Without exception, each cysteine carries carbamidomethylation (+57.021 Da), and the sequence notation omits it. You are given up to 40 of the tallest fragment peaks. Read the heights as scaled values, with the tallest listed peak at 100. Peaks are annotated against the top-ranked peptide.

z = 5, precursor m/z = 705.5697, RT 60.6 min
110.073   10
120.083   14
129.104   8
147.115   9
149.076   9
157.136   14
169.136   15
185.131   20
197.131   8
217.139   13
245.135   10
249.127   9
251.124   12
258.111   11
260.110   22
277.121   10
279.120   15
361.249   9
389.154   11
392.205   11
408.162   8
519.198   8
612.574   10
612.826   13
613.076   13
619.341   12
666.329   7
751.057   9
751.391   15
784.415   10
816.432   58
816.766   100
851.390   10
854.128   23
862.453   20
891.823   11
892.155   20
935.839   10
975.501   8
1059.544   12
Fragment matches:
  147.115 y1+
  361.249 y3+
  751.057 y20+++
  816.432 y22+++
  854.128 y23+++
  891.823 y24+++
  185.131 b2+
  851.390 b7+
  129.104 y1-H2O+
  1059.544 b9-H2O+
  157.136 a2+
  258.111 internal GAE
  389.154 internal MQE
  392.205 internal FMI
  408.162 internal EFM
  110.073 H immonium
  120.083 F immonium
  751.391 y20+++ iso1
  816.766 y22+++ iso1
  892.155 y24+++ iso1
Best match: LAMQEFMILPVGAESFRDAMRLGAEVYHTLK
Conf.: 0.60
Runners-up: none
Observed mass: 3522.812 Da

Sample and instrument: Sample: Homo sapiens. enzyme=trypsin. Fragmentation was carried out by HCD.